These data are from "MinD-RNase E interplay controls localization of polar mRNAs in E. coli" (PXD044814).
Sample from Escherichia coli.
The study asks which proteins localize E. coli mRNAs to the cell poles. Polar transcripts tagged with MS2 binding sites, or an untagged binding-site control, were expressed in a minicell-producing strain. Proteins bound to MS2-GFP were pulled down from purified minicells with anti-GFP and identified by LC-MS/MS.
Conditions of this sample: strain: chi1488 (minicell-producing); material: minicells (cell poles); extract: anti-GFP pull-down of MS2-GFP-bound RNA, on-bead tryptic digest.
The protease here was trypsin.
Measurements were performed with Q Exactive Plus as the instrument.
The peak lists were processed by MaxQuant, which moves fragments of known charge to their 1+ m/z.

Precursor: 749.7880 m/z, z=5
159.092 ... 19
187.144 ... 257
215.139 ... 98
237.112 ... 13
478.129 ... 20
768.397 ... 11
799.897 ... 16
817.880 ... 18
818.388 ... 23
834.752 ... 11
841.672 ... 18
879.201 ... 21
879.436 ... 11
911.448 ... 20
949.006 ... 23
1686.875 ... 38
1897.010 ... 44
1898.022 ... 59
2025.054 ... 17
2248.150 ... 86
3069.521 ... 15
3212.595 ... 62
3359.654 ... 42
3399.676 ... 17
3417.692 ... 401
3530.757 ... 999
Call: TIIGFGSPNKAGTHDSHGAPLGDAEIALTREQLGWK [60%]
Measured neutral mass: 3743.904 Da
Assigned peaks: 3530.757 -> y34, 3417.692 -> y33, 187.144 -> a2, 215.139 -> b2, 1898.022 -> y17 13C, 1897.010 -> y17, 1686.875 -> y15, 949.006 -> y17^2+, 159.092 -> immonium W, 2025.054 -> y19, 3399.676 -> y33-H2O, 3069.521 -> y29